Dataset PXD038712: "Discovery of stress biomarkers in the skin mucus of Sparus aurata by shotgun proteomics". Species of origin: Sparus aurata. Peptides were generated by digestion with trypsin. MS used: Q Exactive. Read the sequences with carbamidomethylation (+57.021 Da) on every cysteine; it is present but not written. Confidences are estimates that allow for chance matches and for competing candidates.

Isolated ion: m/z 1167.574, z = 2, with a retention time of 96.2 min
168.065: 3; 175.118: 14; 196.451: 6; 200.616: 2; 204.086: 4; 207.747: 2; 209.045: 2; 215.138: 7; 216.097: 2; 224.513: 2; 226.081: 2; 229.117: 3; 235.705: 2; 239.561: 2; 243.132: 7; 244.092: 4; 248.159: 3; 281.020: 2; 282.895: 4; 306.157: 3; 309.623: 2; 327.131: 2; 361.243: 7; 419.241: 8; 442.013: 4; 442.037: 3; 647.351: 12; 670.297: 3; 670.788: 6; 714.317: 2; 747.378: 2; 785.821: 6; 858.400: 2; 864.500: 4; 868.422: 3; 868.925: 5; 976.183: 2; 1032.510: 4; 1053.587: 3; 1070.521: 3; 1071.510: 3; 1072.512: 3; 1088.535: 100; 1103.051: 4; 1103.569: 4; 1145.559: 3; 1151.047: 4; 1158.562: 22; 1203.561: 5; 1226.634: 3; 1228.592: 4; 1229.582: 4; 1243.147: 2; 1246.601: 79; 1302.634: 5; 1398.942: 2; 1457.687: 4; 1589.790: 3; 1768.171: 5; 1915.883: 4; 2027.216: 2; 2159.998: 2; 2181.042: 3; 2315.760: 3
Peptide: EIINENYRVDPNTEVEIMR (confidence 99%)
Modified residues: none; Molecular formula: C99H160N28O35S; Bond coverage: 11 of 18; Protein: Envoplakin a (evpla, A0A671YGU6); Location: 1167-1185; Protein's organism: Sparus aurata; Precursor neutral mass: 2333.133 Da
Annotated peaks:
1088.535 y9
1246.601 b10
1158.562 prec-H2O^2
175.118 y1
647.351 y5
419.241 y3
243.132 b2
215.138 a2
1203.561 y10
1302.634 y11
868.925 y14^2 M+1
1032.510 b8
1229.582 b10-NH3
244.092 internal NE
1103.051 y18^2
1228.592 b10-H2O
1457.687 b12
1915.883 b16
306.157 y2
670.297 internal PNTEVE
229.117 internal EV
1072.512 y9-NH3 M+1
868.422 y14^2
1071.510 y9-NH3
1070.521 y9-H2O
216.097 internal NT
2159.998 b18
327.131 internal DPN
858.400 b7-H2O
226.081 internal NE-H2O